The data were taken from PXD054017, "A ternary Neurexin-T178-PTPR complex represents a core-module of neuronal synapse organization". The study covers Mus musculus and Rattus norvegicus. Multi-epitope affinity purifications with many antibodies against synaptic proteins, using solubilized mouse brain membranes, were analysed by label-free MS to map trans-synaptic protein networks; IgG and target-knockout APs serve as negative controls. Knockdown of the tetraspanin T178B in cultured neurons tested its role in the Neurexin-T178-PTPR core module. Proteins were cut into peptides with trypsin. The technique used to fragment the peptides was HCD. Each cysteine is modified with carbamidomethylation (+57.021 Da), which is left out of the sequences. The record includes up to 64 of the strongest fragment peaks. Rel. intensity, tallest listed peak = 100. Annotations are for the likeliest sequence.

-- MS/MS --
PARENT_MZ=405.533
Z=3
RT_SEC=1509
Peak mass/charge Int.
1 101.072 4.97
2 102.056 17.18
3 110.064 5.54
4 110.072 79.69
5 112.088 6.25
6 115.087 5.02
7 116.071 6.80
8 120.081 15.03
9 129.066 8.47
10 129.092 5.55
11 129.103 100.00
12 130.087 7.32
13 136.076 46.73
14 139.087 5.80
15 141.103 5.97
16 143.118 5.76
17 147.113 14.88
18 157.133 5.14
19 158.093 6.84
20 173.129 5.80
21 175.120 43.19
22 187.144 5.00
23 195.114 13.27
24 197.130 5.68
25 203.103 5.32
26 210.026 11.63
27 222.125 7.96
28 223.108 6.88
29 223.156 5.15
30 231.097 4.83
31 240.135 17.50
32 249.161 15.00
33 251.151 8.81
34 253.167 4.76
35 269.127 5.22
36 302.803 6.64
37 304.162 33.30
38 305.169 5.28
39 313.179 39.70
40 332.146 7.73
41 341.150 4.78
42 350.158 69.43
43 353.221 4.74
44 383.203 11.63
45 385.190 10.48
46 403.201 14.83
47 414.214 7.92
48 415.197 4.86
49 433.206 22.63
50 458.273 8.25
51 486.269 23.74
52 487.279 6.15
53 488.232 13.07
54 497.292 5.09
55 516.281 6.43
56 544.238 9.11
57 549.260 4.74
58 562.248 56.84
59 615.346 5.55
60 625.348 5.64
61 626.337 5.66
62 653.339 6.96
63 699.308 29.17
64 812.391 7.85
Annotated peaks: y1 +R = 175.120, y2 +E = 304.162, y3 +E = 433.206, y4 +E = 562.248, y5 +H = 699.308, y5++ = 350.158, y6 +L = 812.391, y7++ +Y = 488.232, b2 +[Gln->pyro-Glu]-QK = 240.135, b3 +Y = 403.201, b4 +L = 516.281, b5 +H = 653.339, y1-NH3 = 158.093, y3-H2O = 415.197, y4-H2O = 544.238, y5-H2O++ = 341.150, b2-H2O = 222.125, b2-NH3 = 223.108, b3-H2O = 385.190, a5 = 625.348, int LH-CO = 223.156, int LH = 251.151, int YLH = 414.214, immonium Q = 101.072, immonium E = 102.056, immonium H = 110.072, immonium R-NH3 = 112.088, immonium Y = 136.076
Call: [Gln->pyro-Glu]-QKYLHEEER 99%
Molecular formula: C53H79N15O18 | Calculated monoisotopic mass: 1213.5728 Da | Intensity explained: 58% | Bond coverage: 7 of 8 | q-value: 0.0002 | Observed mass: 1213.577 Da | Order not shown by the fragments: Q1-K2